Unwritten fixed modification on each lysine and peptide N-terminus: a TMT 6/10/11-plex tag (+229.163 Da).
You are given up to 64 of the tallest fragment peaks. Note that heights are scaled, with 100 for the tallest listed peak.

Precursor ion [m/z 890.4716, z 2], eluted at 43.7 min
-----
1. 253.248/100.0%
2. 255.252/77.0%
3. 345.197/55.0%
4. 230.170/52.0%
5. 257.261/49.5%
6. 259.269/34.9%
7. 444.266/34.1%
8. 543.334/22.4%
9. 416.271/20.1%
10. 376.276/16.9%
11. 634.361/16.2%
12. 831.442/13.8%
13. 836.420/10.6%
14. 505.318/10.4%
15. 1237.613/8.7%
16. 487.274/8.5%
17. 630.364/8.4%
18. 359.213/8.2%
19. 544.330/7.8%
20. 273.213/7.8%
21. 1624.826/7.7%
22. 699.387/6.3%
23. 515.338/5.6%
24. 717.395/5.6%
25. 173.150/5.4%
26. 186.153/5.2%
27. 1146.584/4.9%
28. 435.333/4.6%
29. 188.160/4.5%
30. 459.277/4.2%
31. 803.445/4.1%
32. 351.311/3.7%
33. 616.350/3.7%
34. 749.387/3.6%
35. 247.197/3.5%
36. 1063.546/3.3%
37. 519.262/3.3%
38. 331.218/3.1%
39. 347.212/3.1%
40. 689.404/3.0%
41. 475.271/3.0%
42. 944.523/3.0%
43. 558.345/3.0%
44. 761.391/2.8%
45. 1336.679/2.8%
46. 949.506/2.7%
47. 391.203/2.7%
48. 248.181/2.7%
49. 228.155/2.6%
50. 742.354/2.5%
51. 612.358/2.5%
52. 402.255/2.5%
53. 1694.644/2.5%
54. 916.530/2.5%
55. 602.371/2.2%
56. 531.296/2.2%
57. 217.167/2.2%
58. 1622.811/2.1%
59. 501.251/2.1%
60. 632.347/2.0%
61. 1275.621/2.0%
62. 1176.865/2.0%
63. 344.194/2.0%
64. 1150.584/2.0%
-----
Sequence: DVVSSNLSDEEK
Certainty: very high, 99%
PTMs: only the fixed ones
Formula: C69[13C]8H128N16[15N]2O29
Calculated mass: 1778.9304 Da
Matched intensity: 46%
Bond coverage: 11 of 11
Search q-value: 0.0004
Precursor neutral mass: 1778.929 Da
Order not fixed by the main ion series: none
Peak labels:
376.276	y1
505.318	y2
634.361	y3
749.387	y4
836.420	y5
949.506	y6
1063.546	y7
1150.584	y8
1237.613	y9
1336.679	y10
345.197	b1
444.266	b2
543.334	b3
630.364	b4
717.395	b5
831.442	b6
944.523	b7
1146.584	b9
1275.621	b10
616.350	y3-H2O
612.358	b4-H2O
699.387	b5-H2O
416.271	a2
515.338	a3
602.371	a4
689.404	a5
803.445	a6
916.530	a7
230.170	intact tag

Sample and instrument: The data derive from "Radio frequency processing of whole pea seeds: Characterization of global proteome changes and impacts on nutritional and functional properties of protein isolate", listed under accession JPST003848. Sampled organism(s): Lathyrus oleraceus subsp. oleraceus. Conditions of this sample: material: seed protein isolate. Enzymatic digestion was performed using trypsin. Acquisition was done on Q Exactive.